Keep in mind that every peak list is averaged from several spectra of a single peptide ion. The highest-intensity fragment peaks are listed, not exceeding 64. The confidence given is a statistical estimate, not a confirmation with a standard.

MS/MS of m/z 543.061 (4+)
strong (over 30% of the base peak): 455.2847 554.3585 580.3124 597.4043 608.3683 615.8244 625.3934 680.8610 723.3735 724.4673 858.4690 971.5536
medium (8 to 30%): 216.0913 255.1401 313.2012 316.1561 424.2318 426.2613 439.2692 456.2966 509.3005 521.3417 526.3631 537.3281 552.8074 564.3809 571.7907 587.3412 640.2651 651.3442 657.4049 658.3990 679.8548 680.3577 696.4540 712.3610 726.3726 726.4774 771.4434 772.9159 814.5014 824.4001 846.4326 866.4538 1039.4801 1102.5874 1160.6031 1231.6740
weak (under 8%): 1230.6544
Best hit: KLVNVAVSGAAGMISNHLLFK
Estimated confidence: high, 99%
Mods: none | Molecular formula: C98H165N27O26S | Calculated monoisotopic mass: 2168.2140 Da | Matched intensity: 70% | Backbone bonds with an ion: 13 of 20 | Protein: Malate dehydrogenase [NADP], chloroplastic (P15719) | Position in protein: 88-108 | Organism: Zea mays
Explained peaks:
  216.0913 internal SGA
  313.2012 b6^2
  426.2613 internal LVNV
  455.2847 b4
  526.3631 a5
  537.3281 b5-17
  554.3585 b5
  571.7907 y10-17^2
  580.3124 y10^2
  597.4043 a6
  608.3683 b6-17
  615.8244 y11^2
  625.3934 b6
  651.3442 y12^2
  657.4049 y5
  658.3990 y5 iso1
  679.8548 y13^2
  680.3577 y13^2 iso1
  680.8610 y13^2 iso2
  723.3735 y14^2
  724.4673 b7
  771.4434 y6
  772.9159 y15^2
  858.4690 y7
  971.5536 y8
  1102.5874 y9
  1230.6544 y11
  1231.6740 y11 iso1

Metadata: Sampled organism(s): Zea mays. Fragmentation | CID.